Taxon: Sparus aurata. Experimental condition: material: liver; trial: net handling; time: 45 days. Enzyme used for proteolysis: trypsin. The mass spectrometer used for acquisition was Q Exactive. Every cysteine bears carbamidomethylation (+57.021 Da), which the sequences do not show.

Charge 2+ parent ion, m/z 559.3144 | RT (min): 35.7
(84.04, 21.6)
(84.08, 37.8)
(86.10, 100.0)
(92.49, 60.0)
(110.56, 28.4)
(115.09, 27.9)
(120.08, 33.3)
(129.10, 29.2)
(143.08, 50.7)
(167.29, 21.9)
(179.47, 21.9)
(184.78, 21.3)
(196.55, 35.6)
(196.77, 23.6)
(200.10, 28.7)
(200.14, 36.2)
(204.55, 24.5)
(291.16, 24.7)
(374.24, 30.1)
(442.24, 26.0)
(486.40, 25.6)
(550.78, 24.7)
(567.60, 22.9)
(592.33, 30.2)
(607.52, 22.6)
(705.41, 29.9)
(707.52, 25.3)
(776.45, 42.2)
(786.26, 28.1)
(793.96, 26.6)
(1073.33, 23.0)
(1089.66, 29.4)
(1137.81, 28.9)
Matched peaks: {"L/I immonium": 86.10, "b2": 143.08, "y8": 776.45, "K-NH3 immonium": 84.08, "y6": 592.33, "y7": 705.41, "y1-H2O": 129.10, "a2": 115.09, "y3": 291.16, "Q-NH3 immonium": 84.04}
Putative peptide: AAAQALSTIGSK [strong]
Modifications: none | Calculated monoisotopic mass: 1116.6139 Da | Precursor error: +0.3 ppm | Intensity explained: 38% | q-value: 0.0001 | Observed mass: 1116.614 Da